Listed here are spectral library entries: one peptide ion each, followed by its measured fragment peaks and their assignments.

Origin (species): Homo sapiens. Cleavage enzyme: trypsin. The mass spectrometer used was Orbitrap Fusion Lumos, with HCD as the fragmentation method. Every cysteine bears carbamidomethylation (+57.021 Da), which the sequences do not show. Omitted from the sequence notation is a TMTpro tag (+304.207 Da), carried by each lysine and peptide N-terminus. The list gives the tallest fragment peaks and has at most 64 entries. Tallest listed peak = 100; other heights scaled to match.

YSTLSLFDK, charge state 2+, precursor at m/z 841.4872
	136.075 : 1 = imm. Y
	138.055 : 2
	178.407 : 100
	178.413 : 2
	230.169 : 13
	232.176 : 3
	233.179 : 4
	305.214 : 13 = tag ion
	388.288 : 4
	440.282 : 9 = a_1
	451.319 : 43 = y_1
	452.285 : 2
	468.253 : 1
	468.277 : 23 = b_1
	550.387 : 3
	555.309 : 13 = b_2
	566.346 : 14 = y_2
	612.331 : 2
	628.362 : 3 = a_3
	638.347 : 4 = b_3-H2O
	656.357 : 16 = b_3
	713.415 : 24 = y_3
	741.446 : 6 = a_4
	746.434 : 1
	751.430 : 3 = b_4-H2O
	756.477 : 2
	769.441 : 19 = b_4
	799.001 : 3
	826.498 : 11 = y_4
	828.477 : 2 = a_5
	832.480 : 8 = precursor-H2O++
	838.462 : 6 = b_5-H2O
	856.472 : 25 = b_5
	895.524 : 1 = y_5-H2O
	913.530 : 26 = y_5
	941.565 : 2 = a_6
	951.547 : 14 = b_6-H2O
	969.557 : 15 = b_6
	1026.615 : 9 = y_6
	1041.606 : 2
	1054.558 : 1
	1057.567 : 1
	1071.515 : 2
	1088.627 : 3 = a_7
	1116.625 : 10 = b_7
	1127.664 : 7 = y_7
	1214.693 : 16 = y_8
	1231.652 : 33 = b_8
	1249.664 : 4
	1377.758 : 8
	1449.792 : 3
	1452.799 : 4
	1491.820 : 2
	1502.817 : 2
	1503.812 : 3
	1506.828 : 2
	1508.838 : 2
	1509.827 : 3
	1519.837 : 6
	1520.831 : 21
	1521.828 : 29
	1524.838 : 14
	1525.842 : 18
	1526.846 : 20
Estimated confidence: confident

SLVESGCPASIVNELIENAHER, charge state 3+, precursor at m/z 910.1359
	141.102 : 5 = int(PA-CO)
	169.097 : 6 = int(PA)
	175.119 : 9 = y_1
	178.399 : 4
	178.402 : 15
	178.409 : 100
	228.134 : 4
	238.118 : 31 = int(PAS-H2O)
	244.093 : 3 = int(NE)
	256.129 : 18 = int(PAS)
	304.161 : 4 = y_2
	343.161 : 5 = int(VNE)
	351.202 : 5
	367.225 : 4
	369.213 : 3 = int(PASI)
	392.246 : 5 = b_1
	410.740 : 7
	430.246 : 10
	439.251 : 4
	441.220 : 6 = y_3
	447.764 : 7
	451.320 : 4
	468.281 : 3 = int(PASIV)
	473.762 : 5
	505.331 : 15 = b_2
	512.257 : 7 = y_4
	519.266 : 6
	576.405 : 3 = a_3
	603.311 : 10
	604.399 : 36 = b_3
	626.300 : 18 = y_5
	733.441 : 39 = b_4
	755.342 : 26 = y_6
	820.473 : 11 = b_5
	859.485 : 6 = b_6-H2O
	859.963 : 8
	868.040 : 3
	868.426 : 29 = y_7
	874.445 : 8
	877.494 : 29 = b_6
	889.493 : 4
	946.517 : 11
	981.510 : 26 = y_8
	1009.530 : 19 = a_7
	1019.515 : 7 = b_7-H2O
	1036.523 : 5
	1037.525 : 96 = b_7
	1092.543 : 3 = y_9-H2O
	1110.552 : 19 = y_9
	1205.615 : 8 = b_9
	1207.571 : 7 = y_10-NH3
	1224.596 : 56 = y_10
	1235.563 : 7
	1274.636 : 14 = b_10-H2O
	1292.648 : 8 = b_10
	1306.638 : 7 = y_11-NH3
	1323.663 : 49 = y_11
	1334.635 : 4
	1387.717 : 3 = b_11-H2O
	1436.747 : 13 = y_12
	1523.779 : 17 = y_13
	1594.815 : 4 = y_14
	1691.868 : 11 = y_15
	1821.296 : 4
Estimated confidence: confident

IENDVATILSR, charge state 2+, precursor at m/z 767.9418
	152.636 : 3
	158.092 : 4 = y_1-NH3
	175.119 : 24 = y_1
	178.404 : 19
	178.411 : 16
	230.170 : 11
	233.180 : 5
	245.124 : 7 = y_2-NH3
	262.151 : 7 = y_2
	305.214 : 11 = tag ion
	358.208 : 7 = y_3-NH3
	375.235 : 8 = y_3
	388.709 : 5
	390.303 : 15 = a_1
	418.299 : 25 = b_1
	438.243 : 14
	473.762 : 9
	488.319 : 6 = y_4
	515.280 : 6
	524.286 : 6
	547.341 : 11 = b_2
	571.822 : 4
	589.366 : 7 = y_5
	660.403 : 10 = y_6
	661.384 : 4 = b_3
	745.929 : 6
	758.936 : 20 = precursor-H2O++
	759.428 : 7 = precursor-NH3++
	759.471 : 81 = y_7
	776.411 : 50 = b_4
	874.498 : 10 = y_8
	875.480 : 16 = b_5
	946.516 : 16 = b_6
	971.514 : 6 = y_9-NH3
	988.540 : 29 = y_9
	1003.535 : 3
	1029.552 : 18 = b_7-H2O
	1047.563 : 17 = b_7
	1099.573 : 6 = y_10-H2O
	1117.583 : 44 = y_10
	1142.636 : 8 = b_8-H2O
	1160.648 : 7 = b_8
	1230.667 : 11
	1273.731 : 6 = b_9
	1287.690 : 5
	1302.701 : 8
	1305.712 : 17
	1355.724 : 7
	1356.715 : 19
	1359.727 : 6
	1360.734 : 10
	1361.732 : 13
	1362.732 : 16
	1372.741 : 25
	1373.738 : 95
	1374.738 : 100
	1377.749 : 59
	1378.752 : 68
	1379.756 : 98
	1401.733 : 4
	1402.733 : 6
	1405.744 : 4
	1406.745 : 5
	1408.753 : 4
Estimated confidence: confident

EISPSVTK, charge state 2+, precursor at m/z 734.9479
	110.071 : 4
	156.076 : 6
	178.408 : 100
	179.169 : 2
	227.113 : 3
	230.169 : 17
	232.176 : 3
	233.179 : 9
	276.064 : 3
	305.213 : 12 = tag ion
	388.287 : 6
	406.261 : 6 = a_1
	420.241 : 8
	434.256 : 35 = b_1
	451.319 : 23 = y_1
	465.245 : 4
	519.345 : 7 = a_2
	521.288 : 3
	534.283 : 5
	547.340 : 22 = b_2
	548.372 : 3
	552.367 : 21 = y_2
	568.774 : 4
	582.319 : 3
	594.286 : 8
	606.379 : 2 = a_3
	607.379 : 3
	620.356 : 6
	634.372 : 26 = b_3
	651.434 : 5 = y_3
	663.399 : 4
	675.383 : 3
	707.370 : 6
	720.443 : 2
	726.441 : 12
	739.471 : 3
	767.428 : 2
	818.456 : 7 = b_5
	835.519 : 24 = y_5
	836.522 : 34
	889.529 : 5 = a_6
	899.514 : 3 = b_6-H2O
	917.526 : 5 = b_6
	918.528 : 11
	922.551 : 15 = y_6
	923.555 : 26
	982.427 : 7
	1001.563 : 4
	1018.568 : 2 = b_7
	1019.575 : 8
	1035.633 : 4 = y_7
	1036.638 : 15
	1165.678 : 7
	1237.717 : 7
	1240.722 : 8
	1283.744 : 3
	1290.739 : 4
	1294.751 : 2
	1296.758 : 4
	1307.760 : 15
	1308.754 : 42
	1309.751 : 47
	1312.761 : 32
	1314.769 : 45
Estimated confidence: confident